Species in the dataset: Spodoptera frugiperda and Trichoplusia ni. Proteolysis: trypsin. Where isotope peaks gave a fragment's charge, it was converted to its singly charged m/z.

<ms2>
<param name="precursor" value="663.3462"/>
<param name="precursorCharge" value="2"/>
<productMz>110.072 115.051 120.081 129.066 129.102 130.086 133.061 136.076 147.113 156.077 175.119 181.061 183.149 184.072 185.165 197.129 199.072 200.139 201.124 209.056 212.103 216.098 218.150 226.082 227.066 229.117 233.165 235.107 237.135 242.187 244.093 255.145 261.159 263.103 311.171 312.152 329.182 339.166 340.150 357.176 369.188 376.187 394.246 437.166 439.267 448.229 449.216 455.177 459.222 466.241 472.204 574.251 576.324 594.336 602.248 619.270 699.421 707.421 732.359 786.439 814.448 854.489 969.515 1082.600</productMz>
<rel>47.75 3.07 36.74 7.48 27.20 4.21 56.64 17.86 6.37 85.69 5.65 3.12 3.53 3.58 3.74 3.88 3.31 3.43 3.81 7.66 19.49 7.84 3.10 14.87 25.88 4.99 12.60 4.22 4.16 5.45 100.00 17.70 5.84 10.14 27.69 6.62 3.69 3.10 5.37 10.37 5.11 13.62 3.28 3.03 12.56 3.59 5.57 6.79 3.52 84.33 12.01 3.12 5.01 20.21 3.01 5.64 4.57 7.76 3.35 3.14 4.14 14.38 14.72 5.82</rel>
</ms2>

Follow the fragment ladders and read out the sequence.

Precursor at m/z 663.3462 and 2+, hence neutral mass 1324.678 Da.

y ladder from the C-terminus, baseline water + proton = 19.018:
y1 156.077: +137.059 = H
y2 255.145: +99.068 = V
y3 369.188: +114.043 = N
y4 466.241: +97.053 = P
y5 594.336: +128.095 = K
y6 707.421: +113.085 = L/I
y7 854.489: +147.068 = F
y8 969.515: +115.026 = D
y9 1082.600: +113.085 = L/I
Subtract the last y ion from the whole peptide (MH+): 243.09 = a gap that fits D + Q, or E + N, or G + W (order open)

With a proton (1.007) as the starting point, the b ladder from the N-terminus reads:
b2 244.093: +243.086 = a gap that fits D + Q, or E + N, or G + W (order open)
b3 357.176: +113.083 = L/I
b4 472.204: +115.028 = D
b5 619.270: +147.066 = F
b6 732.359: +113.089 = L/I

That gives [243.086]LDFLKPNVH; these steps do not settle the rest. I and L are not distinguished.

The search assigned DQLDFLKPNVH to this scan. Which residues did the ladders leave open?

- DQ: calculated 243.086, observed 243.086
Peptide mass: 1324.678 Da (calculated).

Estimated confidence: secure, 98%
What each peak is:
  156.077 y1
  255.145 y2
  369.188 y3
  466.241 y4
  594.336 y5
  707.421 y6
  854.489 y7
  969.515 y8
  1082.600 y9
  244.093 b2
  357.176 b3
  472.204 b4
  619.270 b5
  732.359 b6
  237.135 y2-H2O
  448.229 y4-H2O
  449.216 y4-NH3
  226.082 b2-H2O
  227.066 b2-NH3
  339.166 b3-H2O
  340.150 b3-NH3
  455.177 b4-NH3
  602.248 b5-NH3
  216.098 a2
  329.182 a3
  201.124 internal-LD-CO
  212.103 internal-PN
  229.117 internal-LD
  233.165 internal-FL-CO
  235.107 internal-DF-CO
  242.187 internal-LK
  261.159 internal-FL
  263.103 internal-DF
  311.171 internal-PNV
  376.187 internal-LDF
  439.267 internal-KPNV
  110.072 imm(H)
  120.081 imm(F)